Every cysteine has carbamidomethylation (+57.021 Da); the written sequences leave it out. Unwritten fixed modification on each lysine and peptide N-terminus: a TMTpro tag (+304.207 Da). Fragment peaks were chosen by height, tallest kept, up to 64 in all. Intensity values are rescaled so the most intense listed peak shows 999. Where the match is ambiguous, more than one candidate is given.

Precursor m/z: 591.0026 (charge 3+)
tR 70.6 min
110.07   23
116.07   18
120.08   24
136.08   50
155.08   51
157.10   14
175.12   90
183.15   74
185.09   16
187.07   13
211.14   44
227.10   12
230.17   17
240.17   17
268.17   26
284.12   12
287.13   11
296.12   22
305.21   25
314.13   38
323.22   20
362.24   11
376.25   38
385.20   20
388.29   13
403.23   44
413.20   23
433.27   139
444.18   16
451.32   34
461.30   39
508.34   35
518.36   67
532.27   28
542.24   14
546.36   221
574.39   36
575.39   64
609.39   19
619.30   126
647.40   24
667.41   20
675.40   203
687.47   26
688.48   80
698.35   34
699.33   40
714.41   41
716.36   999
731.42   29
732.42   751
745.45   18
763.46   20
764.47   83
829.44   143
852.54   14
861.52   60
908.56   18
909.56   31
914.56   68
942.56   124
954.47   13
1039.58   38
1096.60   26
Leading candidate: AGIEGPLLPSEVER
ID confidence: almost certain
Other possibilities: nothing close
Modified residues: only the fixed ones
Elemental formula: C72[13C]7H132N18[15N]2O25
Calculated monoisotopic mass: 1769.9848 Da
Precursor error: +0.7 ppm
Matched intensity: 80%
Bonds covered: 11 of 13
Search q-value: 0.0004
Species: Rattus norvegicus
Observed mass: 1769.986 Da
Order not fixed by the main ion series: P6-L7, V12-E13
Ion assignments:
175.12: y1 +R
403.23: y3 +VE
532.27: y4 +E
619.30: y5 +S
716.36: y6 +P
829.44: y7 +L
1039.58: y9 +PL
1096.60: y10 +G
376.25: b1 +A
433.27: b2 +G
546.36: b3 +I
675.40: b4 +E
732.42: b5 +G
942.56: b7 +PL
287.13: y2-NH3
698.35: y6-H2O
699.33: y6-NH3
714.41: b5-H2O
518.36: a3
647.40: a4
914.56: a7
155.08: int. GP
157.10: int. PS-CO
183.15: int. PL-CO
185.09: int. PS
187.07: int. EG
211.14: int. PL
268.17: int. GPL
284.12: int. EGP
296.12: int. PSE-H2O
314.13: int. PSE
413.20: int. PSEV
542.24: int. PSEVE
305.21: tag ion

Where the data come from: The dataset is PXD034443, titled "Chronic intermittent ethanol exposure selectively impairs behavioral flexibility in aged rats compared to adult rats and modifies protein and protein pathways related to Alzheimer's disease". Sample from Rattus norvegicus. Sample conditions: material: hippocampus; time: young adult (8 weeks old at start); tmt mix: ethanol gavage and water gavage rats; fraction: 19. Peptides were generated by digestion with trypsin. These spectra were measured on Q Exactive HF.